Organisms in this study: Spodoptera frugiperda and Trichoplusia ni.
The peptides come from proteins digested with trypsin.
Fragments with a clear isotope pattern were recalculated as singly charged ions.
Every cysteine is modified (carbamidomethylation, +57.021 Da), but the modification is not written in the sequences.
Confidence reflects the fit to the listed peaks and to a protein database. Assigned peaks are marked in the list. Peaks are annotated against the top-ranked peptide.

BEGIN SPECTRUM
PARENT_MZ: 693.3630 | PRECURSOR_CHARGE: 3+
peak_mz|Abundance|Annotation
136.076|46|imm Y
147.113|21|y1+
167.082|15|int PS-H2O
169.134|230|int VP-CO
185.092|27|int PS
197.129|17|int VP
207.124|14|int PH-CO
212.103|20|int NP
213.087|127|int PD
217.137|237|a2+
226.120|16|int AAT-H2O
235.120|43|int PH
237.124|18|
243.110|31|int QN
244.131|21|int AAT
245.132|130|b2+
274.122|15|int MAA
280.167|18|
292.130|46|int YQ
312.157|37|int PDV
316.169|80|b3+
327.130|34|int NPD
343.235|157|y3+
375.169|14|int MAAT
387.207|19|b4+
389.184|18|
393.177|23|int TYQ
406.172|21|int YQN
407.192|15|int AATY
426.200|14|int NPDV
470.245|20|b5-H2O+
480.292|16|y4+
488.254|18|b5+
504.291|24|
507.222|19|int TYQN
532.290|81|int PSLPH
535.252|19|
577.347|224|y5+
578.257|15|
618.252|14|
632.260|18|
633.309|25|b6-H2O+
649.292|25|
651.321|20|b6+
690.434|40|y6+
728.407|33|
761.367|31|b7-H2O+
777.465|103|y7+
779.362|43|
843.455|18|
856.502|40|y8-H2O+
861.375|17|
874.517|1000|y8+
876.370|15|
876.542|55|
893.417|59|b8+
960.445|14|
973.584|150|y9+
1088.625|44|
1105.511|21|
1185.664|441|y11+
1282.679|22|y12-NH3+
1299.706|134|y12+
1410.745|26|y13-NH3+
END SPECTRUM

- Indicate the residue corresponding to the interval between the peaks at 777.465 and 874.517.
  The gap is 97.052, which matches proline (P), residue mass 97.053.

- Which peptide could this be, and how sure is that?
  1) LMAATYQNPDVPSLPHPVK: 99%

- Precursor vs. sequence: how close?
  Theoretical m/z = 693.3628, thus error = +0.3 ppm.